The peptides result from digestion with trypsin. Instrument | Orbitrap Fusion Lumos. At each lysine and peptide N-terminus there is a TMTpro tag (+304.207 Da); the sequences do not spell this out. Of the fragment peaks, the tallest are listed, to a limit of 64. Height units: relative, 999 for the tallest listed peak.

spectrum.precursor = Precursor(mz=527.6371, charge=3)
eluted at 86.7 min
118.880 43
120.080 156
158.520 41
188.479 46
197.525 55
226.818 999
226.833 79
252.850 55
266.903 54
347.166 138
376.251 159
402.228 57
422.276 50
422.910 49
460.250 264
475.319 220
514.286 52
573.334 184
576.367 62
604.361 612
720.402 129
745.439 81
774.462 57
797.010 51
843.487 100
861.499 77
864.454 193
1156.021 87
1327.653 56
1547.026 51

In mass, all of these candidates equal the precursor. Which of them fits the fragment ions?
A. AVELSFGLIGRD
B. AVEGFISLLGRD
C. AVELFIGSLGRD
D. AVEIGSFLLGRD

Choose D, AVEIGSFLLGRD.

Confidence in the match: 99%
Peak assignments:
ion	m/z
b3	604.361
y4	460.250
b2	475.319
y8	864.454
y5	573.334
b1	376.251
imm. F	120.080
y3	347.166
y6	720.402
b6-H2O	843.487
b6	861.499
a3	576.367
b5	774.462